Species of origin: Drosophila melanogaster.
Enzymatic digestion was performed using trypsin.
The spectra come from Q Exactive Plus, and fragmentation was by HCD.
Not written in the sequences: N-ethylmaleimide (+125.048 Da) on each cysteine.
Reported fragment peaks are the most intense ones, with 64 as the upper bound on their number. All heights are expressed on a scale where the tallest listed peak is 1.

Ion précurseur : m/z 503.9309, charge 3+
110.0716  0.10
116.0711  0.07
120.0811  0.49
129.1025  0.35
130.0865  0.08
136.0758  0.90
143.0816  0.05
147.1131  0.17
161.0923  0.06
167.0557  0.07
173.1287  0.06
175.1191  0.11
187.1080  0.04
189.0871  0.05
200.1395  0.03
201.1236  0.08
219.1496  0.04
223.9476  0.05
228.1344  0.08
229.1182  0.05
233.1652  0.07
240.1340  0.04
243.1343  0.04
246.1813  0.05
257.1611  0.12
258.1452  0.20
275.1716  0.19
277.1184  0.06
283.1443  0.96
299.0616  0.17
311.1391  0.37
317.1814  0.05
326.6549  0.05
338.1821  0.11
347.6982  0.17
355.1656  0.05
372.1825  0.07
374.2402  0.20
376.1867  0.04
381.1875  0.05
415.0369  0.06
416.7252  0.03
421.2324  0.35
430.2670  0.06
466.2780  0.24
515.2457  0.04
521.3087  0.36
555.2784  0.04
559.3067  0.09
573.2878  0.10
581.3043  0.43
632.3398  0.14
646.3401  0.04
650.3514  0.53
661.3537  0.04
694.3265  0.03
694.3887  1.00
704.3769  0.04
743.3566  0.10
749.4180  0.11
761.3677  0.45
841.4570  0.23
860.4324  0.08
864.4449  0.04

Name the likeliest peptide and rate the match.
STKIESDVEFVQK
Match probability: 0.99
Other possibilities: -

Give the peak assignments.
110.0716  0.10 ?
116.0711  0.07 ?
120.0811  0.49 imm. F
129.1025  0.35 y1-H2O
130.0865  0.08 y1-NH3
136.0758  0.90 ?
143.0816  0.05 ?
147.1131  0.17 y1
161.0923  0.06 a2
167.0557  0.07 ?
173.1287  0.06 ?
175.1191  0.11 ?
187.1080  0.04 ?
189.0871  0.05 b2
200.1395  0.03 ?
201.1236  0.08 ?
219.1496  0.04 ?
223.9476  0.05 ?
228.1344  0.08 ?
229.1182  0.05 ?
233.1652  0.07 ?
240.1340  0.04 ?
243.1343  0.04 ?
246.1813  0.05 ?
257.1611  0.12 y2-H2O
258.1452  0.20 y2-NH3
275.1716  0.19 y2
277.1184  0.06 ?
283.1443  0.96 ?
299.0616  0.17 ?
311.1391  0.37 ?
317.1814  0.05 b3
326.6549  0.05 ?
338.1821  0.11 ?
347.6982  0.17 ?
355.1656  0.05 ?
372.1825  0.07 b7-H2O++
374.2402  0.20 y3
376.1867  0.04 int. VEF
381.1875  0.05 b7++
415.0369  0.06 ?
416.7252  0.03 ?
421.2324  0.35 ?
430.2670  0.06 b4
466.2780  0.24 ?
515.2457  0.04 ?
521.3087  0.36 y4
555.2784  0.04 ?
559.3067  0.09 b5
573.2878  0.10 ?
581.3043  0.43 ?
632.3398  0.14 y5-H2O
646.3401  0.04 b6
650.3514  0.53 y5
661.3537  0.04 y11++
694.3265  0.03 ?
694.3887  1.00 ?
704.3769  0.04 ?
743.3566  0.10 b7-H2O
749.4180  0.11 y6
761.3677  0.45 b7
841.4570  0.23 ?
860.4324  0.08 b8
864.4449  0.04 y7

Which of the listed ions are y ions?
y1, y2, y3, y4, y5, y6, y7 and y11.

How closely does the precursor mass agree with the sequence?
The mass error is -0.9 ppm, as the calculated m/z is 503.9314.